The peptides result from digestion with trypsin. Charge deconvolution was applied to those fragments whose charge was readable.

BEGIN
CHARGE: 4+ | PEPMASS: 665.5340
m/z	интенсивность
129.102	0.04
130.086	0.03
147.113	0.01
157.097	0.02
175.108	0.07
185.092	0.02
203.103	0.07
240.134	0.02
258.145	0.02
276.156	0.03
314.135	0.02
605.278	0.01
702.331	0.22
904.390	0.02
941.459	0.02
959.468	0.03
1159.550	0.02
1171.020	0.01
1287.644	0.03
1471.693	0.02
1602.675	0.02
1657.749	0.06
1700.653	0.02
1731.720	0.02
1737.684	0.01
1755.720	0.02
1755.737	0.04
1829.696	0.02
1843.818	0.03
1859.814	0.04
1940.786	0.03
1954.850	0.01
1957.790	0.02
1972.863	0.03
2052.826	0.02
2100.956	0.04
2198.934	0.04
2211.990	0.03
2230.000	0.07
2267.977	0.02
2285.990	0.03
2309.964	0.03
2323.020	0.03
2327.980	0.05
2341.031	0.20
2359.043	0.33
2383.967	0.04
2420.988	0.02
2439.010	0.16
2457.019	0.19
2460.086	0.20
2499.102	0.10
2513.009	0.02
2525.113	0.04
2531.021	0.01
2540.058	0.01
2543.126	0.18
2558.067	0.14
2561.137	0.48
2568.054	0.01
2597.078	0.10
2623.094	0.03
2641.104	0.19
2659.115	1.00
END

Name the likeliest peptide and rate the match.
{"TTEEKEGEGES[Phospho]DKAEEKPAEEEK": 0.99}

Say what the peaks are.
precursor 2659.115; y21-H3PO4 2359.043; y6 702.331; y22-H3PO4 2460.086; y21 2457.019; y21-H2O 2439.010; y22 2558.067; b2 203.103; a2 175.108; y20-H3PO4 2230.000; y15-H3PO4 1657.749; y20 2327.980; b17-H3PO4 1859.814; y1-H2O 129.102; y19-H3PO4 2100.956; y15 1755.737; y19 2198.934; b21 2383.967; y2 276.156; y20-H2O 2309.964; y11 1287.644; y18-H3PO4 1972.863; y1-NH3 130.086; y8 959.468; y17-H3PO4 1843.818; b21-H3PO4 2285.990; b15-H3PO4 1602.675; b16 1829.696; b17 1957.790; b16-H3PO4 1731.720; b15 1700.653; y13-H3PO4 1471.693; y2-H2O 258.145; y10 1159.550; b2-H2O 185.092; y18-H2O 2052.826; b3-H2O 314.135; b8 904.390; b22 2513.009; y8-H2O 941.459; y5 605.278; y22-H2O 2540.058; y1 147.113

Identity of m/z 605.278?
The peak at m/z 605.278 is y5: the last 5 residues (AEEEK), charge 1+.